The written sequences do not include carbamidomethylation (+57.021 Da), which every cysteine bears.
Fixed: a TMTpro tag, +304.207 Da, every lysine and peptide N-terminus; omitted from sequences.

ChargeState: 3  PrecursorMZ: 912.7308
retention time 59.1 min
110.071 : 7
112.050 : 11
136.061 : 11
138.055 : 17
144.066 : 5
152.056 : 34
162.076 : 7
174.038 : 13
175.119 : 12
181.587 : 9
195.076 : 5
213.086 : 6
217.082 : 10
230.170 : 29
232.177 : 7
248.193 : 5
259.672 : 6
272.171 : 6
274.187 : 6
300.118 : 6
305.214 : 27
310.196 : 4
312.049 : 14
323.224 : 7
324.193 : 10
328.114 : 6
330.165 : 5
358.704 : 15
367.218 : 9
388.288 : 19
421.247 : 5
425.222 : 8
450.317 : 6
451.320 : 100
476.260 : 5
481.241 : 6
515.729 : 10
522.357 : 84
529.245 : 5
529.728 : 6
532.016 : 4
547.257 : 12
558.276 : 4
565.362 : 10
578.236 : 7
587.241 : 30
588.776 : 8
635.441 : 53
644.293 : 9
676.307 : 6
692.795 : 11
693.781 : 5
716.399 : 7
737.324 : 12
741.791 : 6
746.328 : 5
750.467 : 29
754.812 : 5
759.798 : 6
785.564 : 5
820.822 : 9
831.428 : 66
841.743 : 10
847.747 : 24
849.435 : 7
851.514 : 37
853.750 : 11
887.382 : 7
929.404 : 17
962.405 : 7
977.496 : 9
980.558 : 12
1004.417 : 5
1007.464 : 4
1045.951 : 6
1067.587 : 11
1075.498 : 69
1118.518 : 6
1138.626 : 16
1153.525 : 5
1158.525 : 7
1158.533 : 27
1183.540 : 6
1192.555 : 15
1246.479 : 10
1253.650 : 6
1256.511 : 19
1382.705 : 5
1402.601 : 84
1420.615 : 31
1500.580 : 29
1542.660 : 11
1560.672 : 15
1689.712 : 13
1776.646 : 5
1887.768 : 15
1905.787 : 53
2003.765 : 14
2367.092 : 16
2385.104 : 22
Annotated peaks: y1 +K 451.320; y2 +A 522.357; y3 +L 635.441; y4 +D 750.467; y5 +T 851.514; y6 +E 980.558; b2²⁺ +GR 259.672; b3²⁺ +E 324.193; b5 +S(ph)D 929.404; b6²⁺ +E 529.728; b7²⁺ +D 587.241; b10²⁺ +TED 759.798; y14-NH3 1905.787; b4-H3PO4 716.399; b4-H3PO4²⁺ 358.704; b5-H3PO4 831.428; b7-H3PO4 1075.498; b7-H2O²⁺ 578.236; b8-H2O 1256.511; b8-H3PO4²⁺ 588.776; b10-H3PO4 1420.615; b10-H2O 1500.580; b11-H3PO4²⁺ 746.328; b15-H3PO4 2003.765; internal DT 217.082; internal TDL 330.165; intact tag 305.214
Putative IDs:
1. GRES(ph)DEDTEDAS(ph)ETDLAK (75%)
2. GRES(ph)DEDT(ph)EDASETDLAK (20%)
Protein match: Sin3 histone deacetylase corepressor complex component SDS3 (Suds3, Q8BR65) | Position in protein: 42-59

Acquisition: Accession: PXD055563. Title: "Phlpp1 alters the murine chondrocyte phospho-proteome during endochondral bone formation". The sample was prepared from Mus musculus. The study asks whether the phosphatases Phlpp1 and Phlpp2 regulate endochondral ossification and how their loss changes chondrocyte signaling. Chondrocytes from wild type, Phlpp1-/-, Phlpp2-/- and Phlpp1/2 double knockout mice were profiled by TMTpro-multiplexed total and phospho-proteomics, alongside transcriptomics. Experimental condition: material: chondrocytes; extract: phosphopeptide enriched (Fe-NTA); fraction: 02. Protein digestion was performed with trypsin. Which instrument? Orbitrap Fusion Lumos.